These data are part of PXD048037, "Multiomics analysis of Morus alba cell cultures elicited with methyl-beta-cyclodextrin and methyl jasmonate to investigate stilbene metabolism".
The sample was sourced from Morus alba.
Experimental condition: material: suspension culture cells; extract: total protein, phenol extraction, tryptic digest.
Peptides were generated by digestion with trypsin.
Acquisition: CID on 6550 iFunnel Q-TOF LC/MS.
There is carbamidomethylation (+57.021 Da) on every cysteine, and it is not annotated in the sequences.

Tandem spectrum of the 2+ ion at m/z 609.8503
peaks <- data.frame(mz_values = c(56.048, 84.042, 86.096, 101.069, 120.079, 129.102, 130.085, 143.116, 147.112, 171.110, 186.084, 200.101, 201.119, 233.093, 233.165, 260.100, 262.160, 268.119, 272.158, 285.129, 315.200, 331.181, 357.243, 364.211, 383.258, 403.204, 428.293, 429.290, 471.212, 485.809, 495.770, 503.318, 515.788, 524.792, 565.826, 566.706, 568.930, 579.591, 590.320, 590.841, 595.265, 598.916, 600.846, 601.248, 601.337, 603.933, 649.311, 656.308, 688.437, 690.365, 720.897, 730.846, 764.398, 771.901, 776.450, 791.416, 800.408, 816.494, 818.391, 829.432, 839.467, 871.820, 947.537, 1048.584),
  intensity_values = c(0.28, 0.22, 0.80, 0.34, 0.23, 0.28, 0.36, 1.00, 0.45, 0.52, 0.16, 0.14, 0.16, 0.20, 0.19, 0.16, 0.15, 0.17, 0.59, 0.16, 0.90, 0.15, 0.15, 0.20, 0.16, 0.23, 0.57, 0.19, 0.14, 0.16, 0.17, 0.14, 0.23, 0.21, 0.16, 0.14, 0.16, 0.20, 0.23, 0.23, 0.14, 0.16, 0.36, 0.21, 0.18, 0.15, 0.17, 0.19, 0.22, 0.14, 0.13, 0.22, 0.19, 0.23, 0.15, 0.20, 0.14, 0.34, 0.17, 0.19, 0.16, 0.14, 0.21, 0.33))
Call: AVTMQFLLPAK, probability 99%
Modified residues: none; Calculated mass: 1217.6842 Da; Mass error: +1.5 ppm; Bond coverage: 7 of 10; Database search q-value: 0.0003; From protein: Heme-binding-like protein (L484_023627, W9RGH7); Neutral mass: 1217.686 Da; Order not shown by the fragments: A1-V2, F6-L7, P9-A10
Fragment annotation: 143.12 (a2), 315.20 (y3), 86.10 (imm(L/I)), 272.16 (b3), 428.29 (y4), 171.11 (b2), 147.11 (y1), 130.09 (y1-NH3), 600.85 (precursor-H2O 2+), 816.49 (y7), 101.07 (imm(Q)), 1048.58 (y9), 129.10 (y1-H2O), 403.20 (b4), 120.08 (imm(F)), 515.79 (y9-H2O 2+), 688.44 (y6), 947.54 (y8), 524.79 (y9 2+), 791.42 (b7), 233.09 (TM internal), 601.34 (precursor-NH3 2+), 565.83 (y10-NH3 2+)